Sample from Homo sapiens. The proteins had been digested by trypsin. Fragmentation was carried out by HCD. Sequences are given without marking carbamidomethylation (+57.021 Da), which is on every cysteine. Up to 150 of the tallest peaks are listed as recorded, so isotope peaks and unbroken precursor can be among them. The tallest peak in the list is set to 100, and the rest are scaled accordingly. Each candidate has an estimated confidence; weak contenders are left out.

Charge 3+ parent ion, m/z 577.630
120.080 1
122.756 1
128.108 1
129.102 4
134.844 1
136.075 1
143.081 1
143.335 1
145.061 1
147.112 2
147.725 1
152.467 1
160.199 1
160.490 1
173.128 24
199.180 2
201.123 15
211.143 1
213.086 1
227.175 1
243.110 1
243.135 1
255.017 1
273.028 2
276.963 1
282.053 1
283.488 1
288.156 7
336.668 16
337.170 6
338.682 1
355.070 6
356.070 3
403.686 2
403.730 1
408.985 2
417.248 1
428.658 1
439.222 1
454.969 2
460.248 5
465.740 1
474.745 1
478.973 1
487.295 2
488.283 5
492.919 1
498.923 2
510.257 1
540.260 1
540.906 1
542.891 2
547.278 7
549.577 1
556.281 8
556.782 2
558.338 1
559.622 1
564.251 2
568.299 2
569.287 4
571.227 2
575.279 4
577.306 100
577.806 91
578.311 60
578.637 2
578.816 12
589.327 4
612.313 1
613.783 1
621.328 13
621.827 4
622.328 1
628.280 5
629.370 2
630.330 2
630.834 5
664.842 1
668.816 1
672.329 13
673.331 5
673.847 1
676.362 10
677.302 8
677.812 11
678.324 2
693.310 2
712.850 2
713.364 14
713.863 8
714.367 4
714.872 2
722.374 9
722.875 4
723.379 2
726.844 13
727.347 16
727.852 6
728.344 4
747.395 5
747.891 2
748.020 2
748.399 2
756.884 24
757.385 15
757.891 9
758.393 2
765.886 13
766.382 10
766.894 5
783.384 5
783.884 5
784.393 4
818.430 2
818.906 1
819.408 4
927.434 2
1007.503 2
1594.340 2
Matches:
1. SLSPSPLGSSAASTALER, probability 90%
Theoretical neutral mass: 1729.8846 Da; Cleavages seen: 11 of 17; Protein: F-BAR domain only protein 1 (FCHO1, O14526); Protein positions: 583-600; Species: Homo sapiens; Observed mass: 1729.868 Da; Residues the ladder does not order: S1-L2, L7-S10, L16-R18
Annotated peaks:
756.884 → y16-H2O 2+
173.128 → a2
201.123 → b2
757.385 → y16-H2O 2+ isotope
713.364 → y15-H2O 2+
621.328 → y13-H2O 2+
765.886 → y16 2+
676.362 → y6
766.382 → y16 2+ isotope
757.891 → y16-H2O 2+ 2nd isotope
722.374 → y15 2+
713.863 → y15-H2O 2+ isotope
288.156 → b3
747.395 → y7
488.283 → y4
714.367 → y15-H2O 2+ 2nd isotope
569.287 → b6
722.875 → y15 2+ isotope
589.327 → y5
621.827 → y13-H2O 2+ isotope
723.379 → y15 2+ 2nd isotope
630.330 → y13 2+
714.872 → y15-H2O 2+ 3rd isotope
748.399 → y7 isotope
758.393 → y16-H2O 2+ 3rd isotope
818.430 → y8
417.248 → y3
673.847 → y14 2+
664.842 → y14-H2O 2+
338.682 → y6 2+
622.328 → y13-H2O 2+ 2nd isotope
243.135 → internal LE
211.143 → internal PL
145.061 → internal GS
143.081 → internal AA